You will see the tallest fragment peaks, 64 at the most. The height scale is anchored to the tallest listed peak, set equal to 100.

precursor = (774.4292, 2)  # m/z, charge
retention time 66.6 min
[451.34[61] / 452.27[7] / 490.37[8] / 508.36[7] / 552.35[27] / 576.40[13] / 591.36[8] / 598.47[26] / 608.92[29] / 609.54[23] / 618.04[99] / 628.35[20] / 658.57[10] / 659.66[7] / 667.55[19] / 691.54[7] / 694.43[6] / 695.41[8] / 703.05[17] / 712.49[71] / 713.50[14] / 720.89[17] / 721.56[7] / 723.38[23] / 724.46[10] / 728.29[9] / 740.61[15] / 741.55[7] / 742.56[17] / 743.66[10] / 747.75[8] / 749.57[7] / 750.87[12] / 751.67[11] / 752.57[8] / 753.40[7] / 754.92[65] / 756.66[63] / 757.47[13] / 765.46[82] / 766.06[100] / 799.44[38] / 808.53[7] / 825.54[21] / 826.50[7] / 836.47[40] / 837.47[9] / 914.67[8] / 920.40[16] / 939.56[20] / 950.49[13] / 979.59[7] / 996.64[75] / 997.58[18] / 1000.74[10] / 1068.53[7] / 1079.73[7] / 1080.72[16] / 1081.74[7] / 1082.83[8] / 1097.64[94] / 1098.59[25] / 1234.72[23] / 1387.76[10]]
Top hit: [Acetyl]-TAVHTGNINFK[TMTpro]
How sure: 99%
Other candidates: none close
PTMs: acetylation on the N-terminus and a TMTpro tag on K11
Monoisotopic mass: 1546.8428 Da
Error: +0.7 ppm
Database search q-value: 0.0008
Precursor neutral mass: 1546.844 Da
Order not fixed by the main ion series: none
Identified fragments: y1 at 451.34, y2 at 598.47, y3 at 712.49, y4 at 825.54, y5 at 939.56, y6 at 996.64, y7 at 1097.64, y8 at 1234.72, y8^2+ at 618.04, y9^2+ at 667.55, y10^2+ at 703.05, b5 at 552.35, b7 at 723.38, b8 at 836.47, b9 at 950.49, y3-H2O at 694.43, y6-NH3 at 979.59, y7-H2O at 1079.73, b6-H2O at 591.36, y3-NH3 or a7 at 695.41, parent-H2O^2+ at 765.46, y1 isotope at 452.27, y3 isotope at 713.50, b7 isotope at 724.46, y4 isotope at 826.50, b8 isotope at 837.47, y6 isotope at 997.58, y7 isotope at 1098.59

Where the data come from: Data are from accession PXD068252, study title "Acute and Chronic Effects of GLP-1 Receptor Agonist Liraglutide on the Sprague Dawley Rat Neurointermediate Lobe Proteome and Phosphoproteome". This sample is of Rattus norvegicus origin. Recorded for this sample: material: neurointermediate lobe of pituitary; strain: Sprague Dawley; fraction: 10. The peptides result from digestion with trypsin. Peptides were fragmented with CID and the spectra were recorded on Orbitrap Fusion Lumos. Fragment m/z values are accurate only to about 0.5.